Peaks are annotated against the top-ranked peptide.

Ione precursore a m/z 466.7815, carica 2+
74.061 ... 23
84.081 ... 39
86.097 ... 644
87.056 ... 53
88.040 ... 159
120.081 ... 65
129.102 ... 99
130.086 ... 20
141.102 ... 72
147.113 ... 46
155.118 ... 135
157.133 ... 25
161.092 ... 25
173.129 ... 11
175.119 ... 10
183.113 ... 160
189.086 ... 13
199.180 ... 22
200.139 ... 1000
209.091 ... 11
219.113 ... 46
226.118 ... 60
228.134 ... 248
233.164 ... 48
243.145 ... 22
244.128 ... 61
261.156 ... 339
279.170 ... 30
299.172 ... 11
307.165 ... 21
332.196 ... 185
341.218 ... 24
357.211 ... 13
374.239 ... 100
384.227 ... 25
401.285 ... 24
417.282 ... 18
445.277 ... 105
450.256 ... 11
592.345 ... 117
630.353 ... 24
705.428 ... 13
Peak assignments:
| m/z | ion |
|---|---|
| 147.113 | y(1) |
| 261.156 | y(2) |
| 374.239 | y(3) |
| 445.277 | y(4) |
| 592.345 | y(5) |
| 705.428 | y(6) |
| 228.134 | b(2) |
| 341.218 | b(3) |
| 129.102 | y(1)-H2O |
| 130.086 | y(1)-NH3 |
| 243.145 | y(2)-H2O |
| 244.128 | y(2)-NH3 |
| 357.211 | y(3)-NH3 |
| 87.056 | a(1) |
| 200.139 | a(2) |
| 219.113 | internal FA |
| 299.172 | internal AIN |
| 332.196 | internal IFA |
| 84.081 | immonium K-NH3 |
| 86.097 | immonium L/I |
| 120.081 | immonium F |
Putative IDs:
- NIIFAINK [almost certain]
Chemical formula: C44H73N11O11
Matched intensity: 78%
Bonds covered: 6 of 7
Residues the ladder does not order: N1-I2

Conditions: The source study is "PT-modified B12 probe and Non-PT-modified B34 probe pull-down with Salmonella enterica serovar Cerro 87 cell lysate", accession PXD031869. Sample species: Salmonella enterica subsp. enterica serovar Cerro. Streptavidin bead pull-down with biotinylated DNA probes, SDS-PAGE, in-gel trypsin digestion, Strata X desalting, nano-LC C18 (44 min gradient), Q Exactive HCD MS/MS, Mascot search. Sample details: strain: Cerro 87; material: cell lysate pull-down; medium: LB; treatment: PT-modified DNA probe B12 pull-down. Proteolytic enzyme: trypsin. Instrument = Q Exactive.